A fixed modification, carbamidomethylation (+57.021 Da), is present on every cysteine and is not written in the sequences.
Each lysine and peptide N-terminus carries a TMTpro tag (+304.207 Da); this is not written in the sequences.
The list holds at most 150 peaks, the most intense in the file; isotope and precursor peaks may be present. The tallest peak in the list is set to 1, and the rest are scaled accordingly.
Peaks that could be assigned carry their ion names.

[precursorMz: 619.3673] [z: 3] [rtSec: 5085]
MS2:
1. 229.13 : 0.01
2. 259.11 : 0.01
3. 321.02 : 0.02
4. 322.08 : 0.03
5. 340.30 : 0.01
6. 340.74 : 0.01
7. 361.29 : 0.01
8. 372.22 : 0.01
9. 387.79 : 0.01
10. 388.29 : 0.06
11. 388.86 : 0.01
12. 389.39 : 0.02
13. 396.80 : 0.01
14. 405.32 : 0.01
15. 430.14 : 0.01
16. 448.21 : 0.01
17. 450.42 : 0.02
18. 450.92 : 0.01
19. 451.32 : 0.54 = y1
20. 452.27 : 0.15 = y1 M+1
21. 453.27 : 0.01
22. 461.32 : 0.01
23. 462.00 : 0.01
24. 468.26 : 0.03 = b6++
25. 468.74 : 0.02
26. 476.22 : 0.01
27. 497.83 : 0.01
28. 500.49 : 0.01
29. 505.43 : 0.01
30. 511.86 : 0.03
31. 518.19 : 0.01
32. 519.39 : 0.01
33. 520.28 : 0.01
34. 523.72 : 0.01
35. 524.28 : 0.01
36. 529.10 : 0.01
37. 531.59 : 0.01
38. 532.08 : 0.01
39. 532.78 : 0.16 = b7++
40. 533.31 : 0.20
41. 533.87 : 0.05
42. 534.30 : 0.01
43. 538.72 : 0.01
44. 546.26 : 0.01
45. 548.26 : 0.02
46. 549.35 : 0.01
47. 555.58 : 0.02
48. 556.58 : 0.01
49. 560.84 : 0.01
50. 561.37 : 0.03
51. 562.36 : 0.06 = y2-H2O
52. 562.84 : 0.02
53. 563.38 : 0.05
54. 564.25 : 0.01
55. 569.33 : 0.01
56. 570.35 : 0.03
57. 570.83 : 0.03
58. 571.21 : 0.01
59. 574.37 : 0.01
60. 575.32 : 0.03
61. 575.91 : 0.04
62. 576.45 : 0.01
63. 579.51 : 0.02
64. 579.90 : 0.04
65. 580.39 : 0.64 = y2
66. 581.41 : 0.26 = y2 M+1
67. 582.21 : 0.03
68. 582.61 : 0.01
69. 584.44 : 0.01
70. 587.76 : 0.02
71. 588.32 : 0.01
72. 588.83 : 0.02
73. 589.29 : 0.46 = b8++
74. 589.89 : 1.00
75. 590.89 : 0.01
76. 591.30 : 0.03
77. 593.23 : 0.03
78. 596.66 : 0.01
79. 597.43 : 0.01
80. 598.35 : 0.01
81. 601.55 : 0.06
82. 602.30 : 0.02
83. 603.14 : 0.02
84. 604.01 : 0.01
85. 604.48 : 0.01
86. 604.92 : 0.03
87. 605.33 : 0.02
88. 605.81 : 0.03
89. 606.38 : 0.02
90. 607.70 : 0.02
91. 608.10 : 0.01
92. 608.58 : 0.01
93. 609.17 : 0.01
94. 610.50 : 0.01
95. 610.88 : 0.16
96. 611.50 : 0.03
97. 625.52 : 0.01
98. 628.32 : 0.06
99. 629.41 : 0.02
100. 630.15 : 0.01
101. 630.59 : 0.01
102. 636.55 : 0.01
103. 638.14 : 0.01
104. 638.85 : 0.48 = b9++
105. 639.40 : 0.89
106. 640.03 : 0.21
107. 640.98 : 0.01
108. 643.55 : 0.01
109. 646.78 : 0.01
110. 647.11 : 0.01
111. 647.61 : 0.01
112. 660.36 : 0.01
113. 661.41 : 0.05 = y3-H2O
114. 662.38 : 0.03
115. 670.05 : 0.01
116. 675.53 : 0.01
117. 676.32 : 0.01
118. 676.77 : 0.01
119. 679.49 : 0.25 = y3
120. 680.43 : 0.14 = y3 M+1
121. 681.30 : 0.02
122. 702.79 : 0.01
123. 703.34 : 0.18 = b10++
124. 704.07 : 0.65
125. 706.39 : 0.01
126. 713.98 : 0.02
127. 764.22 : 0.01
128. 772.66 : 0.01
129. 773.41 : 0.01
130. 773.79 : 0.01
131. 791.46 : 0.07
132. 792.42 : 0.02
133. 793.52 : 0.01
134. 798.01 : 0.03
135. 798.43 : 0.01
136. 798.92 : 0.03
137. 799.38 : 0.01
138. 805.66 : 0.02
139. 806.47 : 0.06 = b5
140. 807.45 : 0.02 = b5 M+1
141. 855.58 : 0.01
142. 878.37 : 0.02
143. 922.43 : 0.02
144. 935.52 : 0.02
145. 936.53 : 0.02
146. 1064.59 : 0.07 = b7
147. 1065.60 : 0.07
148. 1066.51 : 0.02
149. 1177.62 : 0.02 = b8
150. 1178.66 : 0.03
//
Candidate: TISSLEEIVEK
Assignment confidence: 90%
PTMs: only the fixed ones | Chemical formula: C70[13C]14H144N14[15N]4O27 | Monoisotopic mass: 1855.0799 Da | Mass error: +0.1 ppm | Intensity explained: 40%

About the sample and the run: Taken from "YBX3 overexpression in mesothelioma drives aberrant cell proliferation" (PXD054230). Material from Homo sapiens was analysed. Enzymatic digestion was performed using trypsin. Fragmentation: CID; instrument: Orbitrap Fusion Lumos. The fragment scans are low resolution (about ±0.5 m/z).